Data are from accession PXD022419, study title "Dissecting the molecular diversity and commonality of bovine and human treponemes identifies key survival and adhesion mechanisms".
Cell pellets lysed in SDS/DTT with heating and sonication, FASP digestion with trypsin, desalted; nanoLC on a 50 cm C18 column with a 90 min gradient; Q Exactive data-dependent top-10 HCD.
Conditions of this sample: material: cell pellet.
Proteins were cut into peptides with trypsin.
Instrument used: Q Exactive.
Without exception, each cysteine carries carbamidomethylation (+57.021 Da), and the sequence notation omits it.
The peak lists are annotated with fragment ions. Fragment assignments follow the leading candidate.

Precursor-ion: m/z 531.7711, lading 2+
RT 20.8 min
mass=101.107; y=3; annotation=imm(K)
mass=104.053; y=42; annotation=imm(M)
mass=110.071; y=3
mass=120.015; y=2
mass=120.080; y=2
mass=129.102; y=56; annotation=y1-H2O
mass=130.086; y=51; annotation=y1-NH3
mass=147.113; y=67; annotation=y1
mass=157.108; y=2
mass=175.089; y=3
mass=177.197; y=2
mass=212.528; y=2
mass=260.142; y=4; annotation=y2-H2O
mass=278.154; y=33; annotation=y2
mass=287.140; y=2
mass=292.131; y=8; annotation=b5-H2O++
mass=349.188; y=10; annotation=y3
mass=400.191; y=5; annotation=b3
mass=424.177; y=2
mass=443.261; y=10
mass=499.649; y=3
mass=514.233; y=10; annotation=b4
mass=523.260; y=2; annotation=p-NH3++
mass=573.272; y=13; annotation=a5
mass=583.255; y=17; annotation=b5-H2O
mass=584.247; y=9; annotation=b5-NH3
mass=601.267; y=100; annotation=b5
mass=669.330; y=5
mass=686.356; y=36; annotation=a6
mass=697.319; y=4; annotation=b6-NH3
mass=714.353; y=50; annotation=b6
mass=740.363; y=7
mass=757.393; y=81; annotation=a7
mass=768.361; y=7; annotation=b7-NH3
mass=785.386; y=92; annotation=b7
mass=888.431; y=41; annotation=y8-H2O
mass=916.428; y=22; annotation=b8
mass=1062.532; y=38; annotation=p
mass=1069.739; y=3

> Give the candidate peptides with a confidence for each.
RNENSLAMK (prob. 0.99)